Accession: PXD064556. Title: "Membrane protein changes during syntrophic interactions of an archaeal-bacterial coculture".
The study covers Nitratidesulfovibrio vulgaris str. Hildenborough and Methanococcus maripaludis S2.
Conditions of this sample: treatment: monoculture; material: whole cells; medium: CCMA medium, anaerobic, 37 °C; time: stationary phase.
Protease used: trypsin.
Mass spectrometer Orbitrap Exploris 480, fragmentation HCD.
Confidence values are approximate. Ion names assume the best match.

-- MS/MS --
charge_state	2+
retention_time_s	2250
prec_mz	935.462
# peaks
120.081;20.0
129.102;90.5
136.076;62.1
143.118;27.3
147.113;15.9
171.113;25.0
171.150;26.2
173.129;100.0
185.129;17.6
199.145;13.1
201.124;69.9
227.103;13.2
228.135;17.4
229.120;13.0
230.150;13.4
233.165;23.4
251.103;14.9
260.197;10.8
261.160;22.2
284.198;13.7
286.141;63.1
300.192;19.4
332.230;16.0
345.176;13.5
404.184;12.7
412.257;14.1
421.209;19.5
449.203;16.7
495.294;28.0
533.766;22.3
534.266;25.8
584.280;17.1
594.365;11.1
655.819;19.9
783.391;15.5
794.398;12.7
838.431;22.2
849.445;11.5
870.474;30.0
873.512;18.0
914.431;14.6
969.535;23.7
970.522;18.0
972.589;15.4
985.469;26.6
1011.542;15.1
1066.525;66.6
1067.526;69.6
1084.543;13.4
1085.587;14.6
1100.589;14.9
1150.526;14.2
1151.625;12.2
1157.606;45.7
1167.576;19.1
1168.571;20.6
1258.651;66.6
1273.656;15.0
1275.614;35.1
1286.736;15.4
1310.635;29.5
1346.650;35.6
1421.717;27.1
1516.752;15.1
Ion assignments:
| m/z | ion |
|---|---|
| 147.113 | y1 |
| 332.230 | y3 |
| 495.294 | y4 |
| 594.365 | y5 |
| 870.474 | y7 |
| 969.535 | y8 |
| 1100.589 | y9 |
| 1157.606 | y10 |
| 1258.651 | y11 |
| 1421.717 | y12 |
| 171.113 | b2 |
| 286.141 | b3 |
| 449.203 | b4 |
| 129.102 | y1-H2O |
| 143.118 | a2 |
| 421.209 | a4 |
| 120.081 | imm(F) |
| 136.076 | imm(Y) |
Best candidate: GLDYYTGMVFEVYGKK
How sure: 99%
Modifications: none
Molecular formula: C88H128N18O25S
Backbone bonds with an ion: 12 of 15
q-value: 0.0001
Taxon: Methanococcus maripaludis
Order not fixed by the main ion series: G1-L2, F10-E11, G14-K15
Looks chimeric with: TKDIGMLELAEKAGIKYPLIDVAVTPMGNGAGHAVR (4+), giving b2 230.150, b3 345.176, y9 838.431, y11 1066.525, y12 1167.576